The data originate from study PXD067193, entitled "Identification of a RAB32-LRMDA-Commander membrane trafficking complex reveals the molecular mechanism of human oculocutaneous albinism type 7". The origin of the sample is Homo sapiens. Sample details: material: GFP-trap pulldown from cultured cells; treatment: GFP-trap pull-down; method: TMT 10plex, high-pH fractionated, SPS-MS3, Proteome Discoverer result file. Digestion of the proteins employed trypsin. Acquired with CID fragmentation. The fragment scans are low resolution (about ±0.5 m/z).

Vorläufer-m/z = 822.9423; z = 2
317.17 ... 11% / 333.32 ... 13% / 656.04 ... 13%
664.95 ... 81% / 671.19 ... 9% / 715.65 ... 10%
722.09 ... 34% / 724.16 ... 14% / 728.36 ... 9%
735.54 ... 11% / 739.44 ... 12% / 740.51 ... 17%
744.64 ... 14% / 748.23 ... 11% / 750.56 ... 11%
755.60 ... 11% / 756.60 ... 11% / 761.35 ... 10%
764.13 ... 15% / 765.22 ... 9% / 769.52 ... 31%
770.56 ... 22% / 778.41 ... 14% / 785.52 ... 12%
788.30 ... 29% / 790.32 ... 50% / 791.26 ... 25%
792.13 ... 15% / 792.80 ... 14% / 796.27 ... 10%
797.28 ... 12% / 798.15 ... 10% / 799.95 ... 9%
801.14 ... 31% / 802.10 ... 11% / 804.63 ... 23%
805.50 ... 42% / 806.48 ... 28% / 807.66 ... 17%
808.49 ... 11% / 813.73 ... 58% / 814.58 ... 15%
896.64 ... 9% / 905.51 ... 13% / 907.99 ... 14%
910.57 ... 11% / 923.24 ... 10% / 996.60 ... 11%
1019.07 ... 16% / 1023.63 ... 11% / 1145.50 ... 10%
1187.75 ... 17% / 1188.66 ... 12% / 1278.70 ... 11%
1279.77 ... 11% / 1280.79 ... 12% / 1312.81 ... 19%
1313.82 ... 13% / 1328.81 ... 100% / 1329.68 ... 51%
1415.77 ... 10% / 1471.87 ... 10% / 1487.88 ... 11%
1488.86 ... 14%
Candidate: [TMT6plex]-SPPTQVAISSDSAR
Certainty: 0.90
PTMs: a TMT 6/10/11-plex tag on the N-terminus
Calculated mass: 1643.8682 Da
Explained intensity: 34%
Backbone bonds with an ion: 5 of 13
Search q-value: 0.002
From protein: Coiled-coil domain-containing protein 9B (CCDC9B, Q6ZUT6)
Residues: 201-214
Species: Homo sapiens
Residues the ladder does not order: P2-Q5, V6-A7, S9-D11, S12-R14
Peak identities: 317.17: b1, 333.32: y3, 664.95: y13²⁺, 735.54: y7, 740.51: b5, 813.73: precursor-H2O²⁺, 905.51: y9, 910.57: b7, 1023.63: b8, 1312.81: b11, 1313.82: b11 isotope, 1328.81: y13, 1329.68: y13 isotope